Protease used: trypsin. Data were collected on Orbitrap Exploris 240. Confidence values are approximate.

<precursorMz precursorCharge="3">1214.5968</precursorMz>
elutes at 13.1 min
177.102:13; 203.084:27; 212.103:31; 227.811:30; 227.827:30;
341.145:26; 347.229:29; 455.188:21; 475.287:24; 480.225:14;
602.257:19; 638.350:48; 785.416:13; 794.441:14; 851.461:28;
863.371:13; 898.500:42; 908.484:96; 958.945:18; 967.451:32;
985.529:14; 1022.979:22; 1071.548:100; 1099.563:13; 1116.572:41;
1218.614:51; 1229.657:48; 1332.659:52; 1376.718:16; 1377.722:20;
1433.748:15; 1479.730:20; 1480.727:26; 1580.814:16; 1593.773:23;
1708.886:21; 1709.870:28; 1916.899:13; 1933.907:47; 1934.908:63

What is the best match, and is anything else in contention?
VKVDTQNISMIFGFQPNENFNFYGGGVYQTVK
Reliability: near certain

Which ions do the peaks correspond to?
[(347.229, "y3 +TVK"), (475.287, "y4 +Q"), (638.350, "y5 +Y"), (794.441, "y7 +GV"), (851.461, "y8 +G"), (908.484, "y9 +G"), (1071.548, "y10 +Y"), (1218.614, "y11 +F"), (1332.659, "y12 +N"), (1479.730, "y13 +F"), (1593.773, "y14 +N"), (1933.907, "y17 +PNE"), (967.451, "y17^2+"), (785.416, "b7"), (898.500, "b8 +I"), (985.529, "b9 +S"), (1116.572, "b10 +M"), (1229.657, "b11 +I"), (1376.718, "b12 +F"), (1433.748, "b13 +G"), (1580.814, "b14 +F"), (1708.886, "b15 +Q"), (958.945, "y17-NH3^2+"), (1022.979, "y18-NH3^2+"), (212.103, "internal-PN"), (341.145, "internal-PNE"), (455.188, "internal-PNEN"), (480.225, "internal-FGFQ"), (602.257, "internal-PNENF"), (1377.722, "b12 isotope"), (1480.727, "y13 isotope"), (1934.908, "y17 isotope")]